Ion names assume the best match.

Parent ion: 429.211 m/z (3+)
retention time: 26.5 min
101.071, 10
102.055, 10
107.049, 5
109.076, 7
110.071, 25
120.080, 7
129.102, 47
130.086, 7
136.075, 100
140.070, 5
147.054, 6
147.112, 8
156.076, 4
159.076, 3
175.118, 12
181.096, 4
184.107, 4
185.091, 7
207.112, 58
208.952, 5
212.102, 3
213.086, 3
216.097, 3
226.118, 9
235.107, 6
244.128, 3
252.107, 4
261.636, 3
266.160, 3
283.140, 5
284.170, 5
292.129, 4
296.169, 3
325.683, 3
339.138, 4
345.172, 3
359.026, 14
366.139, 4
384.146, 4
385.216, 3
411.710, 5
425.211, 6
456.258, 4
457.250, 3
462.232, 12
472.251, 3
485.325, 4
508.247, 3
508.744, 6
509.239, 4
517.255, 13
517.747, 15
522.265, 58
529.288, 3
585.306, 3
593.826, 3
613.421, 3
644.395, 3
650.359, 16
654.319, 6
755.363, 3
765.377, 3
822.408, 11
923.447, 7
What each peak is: 175.118 is y(1) +R, 425.211 is y(3) +SY, 522.265 is y(4) +P, 261.636 is y(4) 2+, 650.359 is y(5) +K, 325.683 is y(5) 2+, 765.377 is y(6) +D, 822.408 is y(7) +G, 411.710 is y(7) 2+, 923.447 is y(8) +T, 462.232 is y(8) 2+, 235.107 is b(2) +AY, 517.255 is y(9)-H2O 2+, 517.747 is y(9)-NH3 2+, 207.112 is a(2), 159.076 is TG internal, 185.091 is PS internal, 244.128 is DK internal, 292.129 is YQ internal, 101.071 is Q immonium, 136.075 is Y immonium
Candidate: AYQTGDKPSYR
Confidence: very high
Calculated monoisotopic mass: 1284.6099 Da
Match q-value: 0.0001
Source protein: Tetraacyldisaccharide 4'-kinase (lpxK, Q9KQX0)
Position in protein: 38-48
Taxon: Vibrio cholerae
Measured neutral mass: 1284.611 Da
Order taken from the database: A1-Y2, S9-Y10

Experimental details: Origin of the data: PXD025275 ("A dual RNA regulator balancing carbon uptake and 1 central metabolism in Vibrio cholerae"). Source organism: Vibrio cholerae O1 biovar El Tor str. N16961. Recorded for this sample: material: cell lysate immunoprecipitate; genotype: wild type with SPA-tagged vcdP over-expression plasmid; treatment: anti-FLAG pull-down; medium: LB; time: mid-log phase. Digestion enzyme: trypsin. Spectra were acquired by HCD fragmentation; the instrument was Q Exactive Plus.